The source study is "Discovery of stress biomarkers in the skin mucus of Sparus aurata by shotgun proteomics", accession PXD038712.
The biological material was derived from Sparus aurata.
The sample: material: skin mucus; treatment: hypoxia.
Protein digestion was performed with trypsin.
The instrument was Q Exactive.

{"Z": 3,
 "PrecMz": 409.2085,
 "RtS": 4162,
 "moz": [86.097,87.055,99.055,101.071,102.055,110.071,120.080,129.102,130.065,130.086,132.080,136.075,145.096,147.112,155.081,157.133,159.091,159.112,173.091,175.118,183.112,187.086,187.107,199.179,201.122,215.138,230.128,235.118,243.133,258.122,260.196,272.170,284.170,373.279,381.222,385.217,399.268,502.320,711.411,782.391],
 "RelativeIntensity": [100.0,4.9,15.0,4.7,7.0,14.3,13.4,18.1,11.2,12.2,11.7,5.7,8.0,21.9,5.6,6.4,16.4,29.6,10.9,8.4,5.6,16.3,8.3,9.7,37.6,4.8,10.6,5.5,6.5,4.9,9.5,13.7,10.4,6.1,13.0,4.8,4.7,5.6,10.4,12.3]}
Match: AWSVTWNPHK, near certain, 99%
Calculated monoisotopic mass: 1224.6040 Da
Precursor mass error: -0.3 ppm
Matched intensity: 26%
Bonds covered: 5 of 9
Source protein: Glutamate decarboxylase 3 (gad3, A0A671VKH2)
Residues: 338-347
Stretches of unproven order: A1-W2, S3-V4, T5-N7
Annotated peaks:
87.06,imm N
110.07,imm H
129.10,y1-18
130.09,y1-17
147.11,y1
159.09,imm W
230.13,a2
258.12,b2
284.17,y2
381.22,y3
782.39,y6